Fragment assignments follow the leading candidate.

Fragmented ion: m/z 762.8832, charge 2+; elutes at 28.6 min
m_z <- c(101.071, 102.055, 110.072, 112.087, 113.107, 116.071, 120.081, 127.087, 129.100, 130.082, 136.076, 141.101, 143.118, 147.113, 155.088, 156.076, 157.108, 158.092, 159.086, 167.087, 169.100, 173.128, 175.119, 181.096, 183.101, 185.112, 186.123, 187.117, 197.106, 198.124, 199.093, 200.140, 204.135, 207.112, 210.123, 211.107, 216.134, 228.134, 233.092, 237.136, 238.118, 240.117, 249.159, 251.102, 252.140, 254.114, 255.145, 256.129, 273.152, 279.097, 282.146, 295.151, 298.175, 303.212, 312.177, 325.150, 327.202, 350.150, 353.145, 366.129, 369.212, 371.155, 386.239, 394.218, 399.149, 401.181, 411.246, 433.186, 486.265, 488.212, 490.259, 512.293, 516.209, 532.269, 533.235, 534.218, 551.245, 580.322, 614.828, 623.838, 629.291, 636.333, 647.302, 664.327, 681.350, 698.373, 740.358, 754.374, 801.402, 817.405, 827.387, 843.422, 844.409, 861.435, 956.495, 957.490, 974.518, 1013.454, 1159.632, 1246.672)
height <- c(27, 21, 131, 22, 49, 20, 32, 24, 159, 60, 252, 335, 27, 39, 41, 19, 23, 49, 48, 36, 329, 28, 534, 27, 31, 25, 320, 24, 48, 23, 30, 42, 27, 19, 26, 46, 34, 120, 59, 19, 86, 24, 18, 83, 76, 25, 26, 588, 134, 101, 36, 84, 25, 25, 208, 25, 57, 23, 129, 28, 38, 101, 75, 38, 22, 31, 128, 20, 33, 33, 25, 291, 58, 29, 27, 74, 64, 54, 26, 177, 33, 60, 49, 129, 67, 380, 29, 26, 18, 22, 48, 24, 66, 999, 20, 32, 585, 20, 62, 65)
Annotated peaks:
y1+ +R	175.119
y2+ +H	312.177
y3+ +V	411.246
y4+ +T	512.293
y5+ +W	698.373
y6+ +Y	861.435
y7+ +I	974.518
y8+ +K[+57.0215]	1159.632
y8++	580.322
y9+ +S	1246.672
y9++	623.838
y10++ +D	681.350
b2+ +YD	279.097
b3+ +S	366.129
b4+ +K[+57.0215]	551.245
b5+ +I	664.327
b6+ +Y	827.387
y1-H2O+	157.108
y1-NH3+	158.092
y2-NH3+	295.151
y3-NH3+	394.218
y6-H2O+	843.422
y6-NH3+	844.409
y7-NH3+	957.490
y9-H2O++	614.828
b4-H2O+	533.235
b4-NH3+	534.218
b5-NH3+	647.302
a2+	251.102
a5+	636.333
p-NH3++	754.374
int(VH)	237.136
int(YW)	350.150
int(SK[+57.0215]I)	386.239
imm(H)	110.072
imm(R-NH3)	112.087
imm(Y)	136.076
ID: YDSK[+57.0215]IYWTVHR 90%
PTMs: carbamidomethylation on K4
Molecular formula: C71H101N19O19
Precursor error: -0.2 ppm
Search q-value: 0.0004
Source protein: Protein C3orf33 (C3orf33, Q6P1S2)
Protein's organism: Homo sapiens
Order not shown by the fragments: none

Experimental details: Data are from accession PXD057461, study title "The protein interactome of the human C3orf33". Organism(s): Homo sapiens. The study maps the protein interaction partners of the poorly characterised human protein C3orf33. U2OS cells stably expressing C3orf33 with an N-terminal or C-terminal 3xFlag tag were used for anti-Flag affinity purification followed by mass spectrometry. Recorded for this sample: strain: U2OS; material: cells; genotype: stable expression of 3xFlag-tagged C3orf33; treatment: anti-Flag affinity purification; medium: DMEM high glucose with 10% FBS; extract: anti-Flag bead eluate (3xFlag peptide competition). Digestion enzyme: trypsin. Spectra were acquired on Q Exactive.